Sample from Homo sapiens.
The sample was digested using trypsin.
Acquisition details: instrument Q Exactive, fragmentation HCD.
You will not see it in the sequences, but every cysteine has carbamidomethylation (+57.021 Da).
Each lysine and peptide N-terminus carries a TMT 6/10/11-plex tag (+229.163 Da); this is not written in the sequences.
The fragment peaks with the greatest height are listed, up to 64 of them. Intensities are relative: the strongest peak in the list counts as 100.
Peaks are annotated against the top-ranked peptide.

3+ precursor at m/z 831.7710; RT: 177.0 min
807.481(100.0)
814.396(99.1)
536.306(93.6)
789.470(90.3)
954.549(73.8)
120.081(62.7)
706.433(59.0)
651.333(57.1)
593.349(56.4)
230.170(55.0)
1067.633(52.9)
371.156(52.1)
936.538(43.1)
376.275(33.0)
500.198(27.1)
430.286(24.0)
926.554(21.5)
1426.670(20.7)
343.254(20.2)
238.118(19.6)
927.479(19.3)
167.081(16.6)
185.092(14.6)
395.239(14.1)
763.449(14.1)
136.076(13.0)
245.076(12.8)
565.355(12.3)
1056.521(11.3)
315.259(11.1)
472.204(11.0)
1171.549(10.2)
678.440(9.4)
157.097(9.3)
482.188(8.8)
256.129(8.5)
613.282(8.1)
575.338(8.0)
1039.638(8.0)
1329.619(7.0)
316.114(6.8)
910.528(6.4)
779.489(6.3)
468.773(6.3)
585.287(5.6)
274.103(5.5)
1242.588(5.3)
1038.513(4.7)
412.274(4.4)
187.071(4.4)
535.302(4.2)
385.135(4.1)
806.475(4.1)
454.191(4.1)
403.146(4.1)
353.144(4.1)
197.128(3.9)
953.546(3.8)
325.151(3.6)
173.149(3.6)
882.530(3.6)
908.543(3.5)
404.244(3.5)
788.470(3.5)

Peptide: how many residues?
Its length is 17 residues.

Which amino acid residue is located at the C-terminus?
That is lysine (K).

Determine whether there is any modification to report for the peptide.
No, nothing to report.

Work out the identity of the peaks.
mz,ion
120.081,F immonium
136.076,Y immonium
157.097,int PS-CO
167.081,int PS-H2O
185.092,int PS
187.071,int AD
230.170,tag ion
238.118,int PSA-H2O
245.076,int DE
256.129,int PSA
274.103,int SAD
315.259,a1
316.114,int ADE
343.254,b1
371.156,int PSAD
376.275,y1
403.146,int SADE
412.274,b2-H2O
430.286,b2
500.198,int PSADE
536.306,y2
565.355,a3
575.338,b3-H2O
593.349,b3
613.282,y8-NH3++
651.333,y3
678.440,a4
706.433,b4
779.489,a5
789.470,b5-H2O
807.481,b5
814.396,y4
926.554,a6
927.479,y5
936.538,b6-H2O
954.549,b6
1038.513,y6-H2O
1039.638,a7
1056.521,y6
1067.633,b7
1171.549,y7
1242.588,y8
1329.619,y9
1426.670,y10

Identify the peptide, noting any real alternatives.
  ISYLTFLPSADEIYDCK, 99%

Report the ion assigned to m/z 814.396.
The peak at m/z 814.396 is the ion y4, which here means the last 4 residues (YDCK), charge 1+.

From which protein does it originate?
HLA class II histocompatibility antigen, DQ alpha 2 chain (HLA-DQA2, P01906), residues 174 to 190.

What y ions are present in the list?
y1, y2, y3, y4, y5, y6, y7, y8, y9 and y10.